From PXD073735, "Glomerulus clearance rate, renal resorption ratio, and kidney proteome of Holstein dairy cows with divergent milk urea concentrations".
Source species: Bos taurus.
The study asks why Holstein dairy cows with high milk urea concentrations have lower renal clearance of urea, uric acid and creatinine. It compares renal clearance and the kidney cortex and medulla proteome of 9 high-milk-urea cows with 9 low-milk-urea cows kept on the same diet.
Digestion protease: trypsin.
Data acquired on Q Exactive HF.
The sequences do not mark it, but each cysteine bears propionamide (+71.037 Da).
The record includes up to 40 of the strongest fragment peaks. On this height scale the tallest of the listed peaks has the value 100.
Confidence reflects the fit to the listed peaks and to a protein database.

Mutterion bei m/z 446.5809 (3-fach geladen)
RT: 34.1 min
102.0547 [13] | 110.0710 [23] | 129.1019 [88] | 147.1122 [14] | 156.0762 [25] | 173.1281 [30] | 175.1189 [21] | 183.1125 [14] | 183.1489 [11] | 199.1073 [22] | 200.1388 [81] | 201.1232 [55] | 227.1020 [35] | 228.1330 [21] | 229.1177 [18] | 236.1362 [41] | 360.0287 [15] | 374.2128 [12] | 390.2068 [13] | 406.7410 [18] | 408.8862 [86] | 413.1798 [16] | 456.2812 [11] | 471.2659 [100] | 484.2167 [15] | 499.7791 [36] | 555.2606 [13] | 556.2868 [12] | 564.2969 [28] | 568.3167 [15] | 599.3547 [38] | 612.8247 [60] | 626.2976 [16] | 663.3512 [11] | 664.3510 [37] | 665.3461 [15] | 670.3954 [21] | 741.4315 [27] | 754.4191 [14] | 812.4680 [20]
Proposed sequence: LPEWAAAKPAQR
Estimated probability: 0.99
Modified residues: none | Monoisotopic mass: 1336.7252 Da | Error: -3.2 ppm | Explained intensity: 48% | Measured neutral mass: 1336.721 Da
Fragment ions: y1 175.1189, y3 374.2128, y4 471.2659, y4++ 236.1362, y5 599.3547, y6 670.3954, y7 741.4315, y8 812.4680, y8++ 406.7410, y9++ 499.7791, y10++ 564.2969, y11++ 612.8247, y11+++ 408.8862, a2 183.1489, internal PEW 413.1798, internal PEWA 484.2167, E immonium 102.0547